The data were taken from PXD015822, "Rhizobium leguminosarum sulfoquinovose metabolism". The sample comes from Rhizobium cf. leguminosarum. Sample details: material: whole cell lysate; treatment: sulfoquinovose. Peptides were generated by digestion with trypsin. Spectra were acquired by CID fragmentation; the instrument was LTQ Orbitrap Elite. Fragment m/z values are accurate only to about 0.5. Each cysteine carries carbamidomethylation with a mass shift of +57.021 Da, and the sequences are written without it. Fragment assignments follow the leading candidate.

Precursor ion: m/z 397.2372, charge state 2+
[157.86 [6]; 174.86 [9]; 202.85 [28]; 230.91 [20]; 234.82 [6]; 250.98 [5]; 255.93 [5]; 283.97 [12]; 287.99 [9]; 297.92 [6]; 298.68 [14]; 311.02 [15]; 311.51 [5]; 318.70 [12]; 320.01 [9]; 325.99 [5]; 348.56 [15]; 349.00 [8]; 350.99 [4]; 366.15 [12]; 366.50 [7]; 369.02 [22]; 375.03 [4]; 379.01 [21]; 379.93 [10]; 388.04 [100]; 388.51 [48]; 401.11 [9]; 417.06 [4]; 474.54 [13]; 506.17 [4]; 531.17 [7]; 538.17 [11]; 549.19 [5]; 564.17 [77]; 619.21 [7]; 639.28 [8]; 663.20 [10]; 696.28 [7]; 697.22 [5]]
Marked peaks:
  157.86 y1-17
  174.86 y1
  255.93 b3
  287.99 y2
  320.01 y5^2
  348.56 y6^2
  375.03 b4-18
  388.04 prec-18^2
  401.11 y3
  506.17 b5
  538.17 y4
  619.21 b6
  639.28 y5
  696.28 y6
Best hit: PGTHLIR
Assignment confidence: secure, 99%
Chemical formula: C35H60N12O9 | Error: -1.0 ppm | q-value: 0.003 | Cleavage: one end was not made by the enzyme | Order not shown by the fragments: none